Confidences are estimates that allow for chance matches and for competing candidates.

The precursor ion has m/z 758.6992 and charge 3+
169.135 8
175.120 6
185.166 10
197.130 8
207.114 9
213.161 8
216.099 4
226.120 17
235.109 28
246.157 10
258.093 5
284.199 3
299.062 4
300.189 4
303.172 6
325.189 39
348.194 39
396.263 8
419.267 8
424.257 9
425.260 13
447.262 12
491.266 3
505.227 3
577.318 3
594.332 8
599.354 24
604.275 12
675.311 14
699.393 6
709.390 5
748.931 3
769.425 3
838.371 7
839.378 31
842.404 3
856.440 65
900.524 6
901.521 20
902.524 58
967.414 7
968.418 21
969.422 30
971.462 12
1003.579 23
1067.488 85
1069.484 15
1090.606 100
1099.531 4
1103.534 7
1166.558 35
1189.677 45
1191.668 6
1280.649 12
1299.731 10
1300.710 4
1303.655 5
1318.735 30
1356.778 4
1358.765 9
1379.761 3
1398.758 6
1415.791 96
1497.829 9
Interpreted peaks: {"y1": 175.120, "b4-H2O": 424.257, "y5": 599.354, "b7": 769.425, "y7": 856.440, "y8": 971.462, "y9": 1099.531}
Best candidate: LLSQQQADGSFQDPC[+57.0215]PVLDR (confidence 90%)
Mods: carbamidomethylation on C15
Chemical formula: C96H152N28O34S
Monoisotopic mass: 2273.0746 Da
Cleavages seen: 6 of 19
Precursor neutral mass: 2273.076 Da
Stretches of unproven order: L1-A7, D8-F11, P14-C15, P16-D19

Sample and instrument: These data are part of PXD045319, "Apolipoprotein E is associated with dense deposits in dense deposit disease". Species of origin: Homo sapiens. Sample details: material: laser-microdissected glomeruli (FFPE kidney biopsy); clinical group: C3 glomerulonephritis. Cleaved with trypsin.